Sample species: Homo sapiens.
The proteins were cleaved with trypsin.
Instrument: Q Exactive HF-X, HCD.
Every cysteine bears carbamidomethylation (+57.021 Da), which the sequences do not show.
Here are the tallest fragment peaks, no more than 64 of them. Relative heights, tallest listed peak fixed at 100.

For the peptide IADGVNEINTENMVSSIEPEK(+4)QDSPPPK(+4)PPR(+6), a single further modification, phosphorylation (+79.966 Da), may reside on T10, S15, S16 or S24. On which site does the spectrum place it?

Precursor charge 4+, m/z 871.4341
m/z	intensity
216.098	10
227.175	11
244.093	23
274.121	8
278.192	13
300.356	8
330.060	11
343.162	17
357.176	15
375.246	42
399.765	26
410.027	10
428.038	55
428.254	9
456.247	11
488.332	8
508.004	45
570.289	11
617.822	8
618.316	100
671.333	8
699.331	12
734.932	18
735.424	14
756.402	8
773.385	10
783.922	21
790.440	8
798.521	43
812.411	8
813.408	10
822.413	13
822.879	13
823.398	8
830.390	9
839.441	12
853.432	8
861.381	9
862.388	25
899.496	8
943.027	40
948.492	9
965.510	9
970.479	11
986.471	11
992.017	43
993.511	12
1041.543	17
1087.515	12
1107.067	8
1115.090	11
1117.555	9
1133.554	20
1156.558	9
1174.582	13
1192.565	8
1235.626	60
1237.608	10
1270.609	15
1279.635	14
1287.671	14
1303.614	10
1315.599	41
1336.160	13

With the modification on S24 there is a fit to y13^2+ at 783.922 and y8 at 965.510; with it on S16 there is not. The site that agrees with y13^2+ at 783.922, y16^2+ at 948.492 and y8 at 965.510 is S24 and not S15. S24 fits y13^2+ at 783.922, y17^2+ at 992.017 and y18^2+ at 1041.543; the alternative, T10, fails to. The site of modification is S24; the peptide is IADGVNEINTENMVSSIEPEK(+4)QDS(ph)PPPK(+4)PPR(+6).

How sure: 99%
Annotated peaks: 244.093 -> int(ADG), 278.192 -> y2, 343.162 -> int(VNE), 357.176 -> b4, 375.246 -> y3, 399.765 -> y7^2+, 428.254 -> a5, 456.247 -> b5, 570.289 -> b6, 671.333 -> a7, 699.331 -> b7, 734.932 -> y13-98^2+, 783.922 -> y13^2+, 798.521 -> y7, 812.411 -> b8, 839.441 -> y14-18^2+, 899.496 -> y16-98^2+, 943.027 -> y17-98^2+, 948.492 -> y16^2+, 965.510 -> y8, 992.017 -> y17^2+, 1041.543 -> y18^2+, 1107.067 -> y19^2+, 1115.090 -> y20-98^2+, 1156.558 -> b11, 1270.609 -> b12, 1336.160 -> y23^2+